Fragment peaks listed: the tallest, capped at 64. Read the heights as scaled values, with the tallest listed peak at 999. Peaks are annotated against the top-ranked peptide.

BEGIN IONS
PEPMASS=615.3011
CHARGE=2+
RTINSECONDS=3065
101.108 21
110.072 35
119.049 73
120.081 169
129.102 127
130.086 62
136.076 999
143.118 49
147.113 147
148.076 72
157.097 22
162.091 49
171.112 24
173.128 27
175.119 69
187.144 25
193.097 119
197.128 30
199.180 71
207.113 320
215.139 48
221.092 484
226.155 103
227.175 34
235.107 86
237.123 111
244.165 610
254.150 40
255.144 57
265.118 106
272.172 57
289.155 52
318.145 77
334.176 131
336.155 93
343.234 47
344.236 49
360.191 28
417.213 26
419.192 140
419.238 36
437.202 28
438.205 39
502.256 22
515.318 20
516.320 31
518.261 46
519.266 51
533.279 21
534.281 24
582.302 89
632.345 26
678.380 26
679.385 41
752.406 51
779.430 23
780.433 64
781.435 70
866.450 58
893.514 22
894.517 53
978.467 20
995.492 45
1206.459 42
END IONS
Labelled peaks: y1 175.119, y2 272.172, y3 419.238, y4 582.302, y6 752.406, y7 866.450, y8 995.492, b2 235.107, y2-NH3 255.144, y8-NH3 978.467, a2 207.113, a3 336.155, GIY internal 334.176, imm. F 120.081, imm. Y 136.076
Potential peptides:
1) SFENGIYFPR - fairly confident
Mods: none; Monoisotopic mass: 1228.5877 Da; Error: -0.0 ppm; Share of listed intensity explained: 39%; Bond coverage: 7 of 9; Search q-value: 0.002; From protein: Complement C2 (C2, P21180); Location: 99-108; Observed mass: 1228.588 Da; Peptide ends: one end was not made by the enzyme; Residues the ladder does not order: S1-F2, G5-I6

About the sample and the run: Sample organism: Mus musculus. The proteins had been digested by trypsin. Recorded on Q Exactive.